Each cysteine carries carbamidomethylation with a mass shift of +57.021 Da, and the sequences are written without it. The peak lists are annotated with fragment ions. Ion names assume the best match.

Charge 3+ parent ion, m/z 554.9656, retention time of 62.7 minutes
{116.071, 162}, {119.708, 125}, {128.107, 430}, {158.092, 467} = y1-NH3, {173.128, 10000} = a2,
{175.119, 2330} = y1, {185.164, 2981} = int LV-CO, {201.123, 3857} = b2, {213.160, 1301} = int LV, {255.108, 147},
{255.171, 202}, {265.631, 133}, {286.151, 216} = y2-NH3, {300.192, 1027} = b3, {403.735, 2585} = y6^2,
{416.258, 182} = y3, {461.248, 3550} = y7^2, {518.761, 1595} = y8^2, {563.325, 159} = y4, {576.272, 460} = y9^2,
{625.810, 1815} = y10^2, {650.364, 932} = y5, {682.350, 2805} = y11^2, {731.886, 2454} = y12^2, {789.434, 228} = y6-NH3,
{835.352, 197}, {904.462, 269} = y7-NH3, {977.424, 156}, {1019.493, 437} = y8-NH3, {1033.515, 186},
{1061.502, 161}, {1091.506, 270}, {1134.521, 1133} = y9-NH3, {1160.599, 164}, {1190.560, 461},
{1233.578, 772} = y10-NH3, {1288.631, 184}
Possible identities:
1. SLVIVDDDRSFLQR - secure
Modified residues: none
Molecular formula: C72H119N21O24
Monoisotopic mass: 1661.8737 Da
Matched intensity: 93%
Bond coverage: 11 of 13
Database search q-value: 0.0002
Measured neutral mass: 1661.875 Da
Stretches of unproven order: S1-L2, L12-Q13

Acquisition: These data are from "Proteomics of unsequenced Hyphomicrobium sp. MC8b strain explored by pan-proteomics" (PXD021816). The sample was obtained from Hyphomicrobium sp. MC8b. Conditions of this sample: strain: MC8b; material: cells; medium: mineral minimal medium; time: exponential phase; genome: PRJEB40967. Peptides were produced with trypsin as the protease. The experiment used Q Exactive HF as its mass spectrometer.